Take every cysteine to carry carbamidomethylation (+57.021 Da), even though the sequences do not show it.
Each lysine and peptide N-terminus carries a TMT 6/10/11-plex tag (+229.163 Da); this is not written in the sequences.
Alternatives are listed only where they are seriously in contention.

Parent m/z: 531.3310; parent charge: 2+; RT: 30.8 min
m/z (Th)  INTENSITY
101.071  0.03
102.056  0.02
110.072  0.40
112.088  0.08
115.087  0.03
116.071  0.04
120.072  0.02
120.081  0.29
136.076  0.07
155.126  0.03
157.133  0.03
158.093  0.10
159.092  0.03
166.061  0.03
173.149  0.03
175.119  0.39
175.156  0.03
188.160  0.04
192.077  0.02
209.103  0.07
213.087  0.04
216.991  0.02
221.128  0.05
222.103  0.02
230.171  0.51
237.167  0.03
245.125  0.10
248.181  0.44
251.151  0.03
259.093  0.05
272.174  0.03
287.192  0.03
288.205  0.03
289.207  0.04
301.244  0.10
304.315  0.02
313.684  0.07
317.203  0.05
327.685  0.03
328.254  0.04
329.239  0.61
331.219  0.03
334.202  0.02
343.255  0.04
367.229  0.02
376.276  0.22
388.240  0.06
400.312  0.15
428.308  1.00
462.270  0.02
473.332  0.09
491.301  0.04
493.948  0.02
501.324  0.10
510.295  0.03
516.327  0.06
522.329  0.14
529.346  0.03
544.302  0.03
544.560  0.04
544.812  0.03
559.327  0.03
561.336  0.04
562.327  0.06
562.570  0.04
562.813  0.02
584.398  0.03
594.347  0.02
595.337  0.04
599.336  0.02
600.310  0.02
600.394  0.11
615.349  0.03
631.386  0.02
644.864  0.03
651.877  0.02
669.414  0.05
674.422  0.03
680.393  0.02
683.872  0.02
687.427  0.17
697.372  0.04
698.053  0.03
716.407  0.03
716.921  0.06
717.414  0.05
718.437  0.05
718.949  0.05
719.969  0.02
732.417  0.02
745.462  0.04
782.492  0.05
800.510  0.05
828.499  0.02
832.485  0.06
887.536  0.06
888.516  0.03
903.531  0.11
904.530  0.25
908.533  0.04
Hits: {"SALVSLSR": "99%"}
Formula: C43[13C]4H85N12[15N]O14
Bond coverage: 7 of 7
From protein: Zinc finger protein 800 (Zfp800, A0A0G2JY61)
Position in protein: 281-288
Species: Rattus norvegicus
Stretches of unproven order: none
Annotated peaks:
y1: 175.119
y4: 462.270
y5: 561.336
y6: 674.422
y7: 745.462
b1: 317.203
b2: 388.240
b3: 501.324
b4: 600.394
b5: 687.427
b6: 800.510
b7: 887.536
y1-NH3: 158.093
y2-NH3: 245.125
b5-H2O: 669.414
b6-H2O: 782.492
a1: 289.207
a3: 473.332
parent-H2O^2: 522.329
immonium R-NH3: 112.088
cleaved tag: 230.171

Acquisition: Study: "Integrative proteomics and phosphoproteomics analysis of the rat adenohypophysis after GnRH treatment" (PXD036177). The sample under study is from Rattus norvegicus. The sample: material: adenohypophysis; multiplexed conditions: negative control and GnRH (gonadorelin) treated. The protease here was trypsin. Instrument used: Q Exactive HF. Fragmentation used: HCD.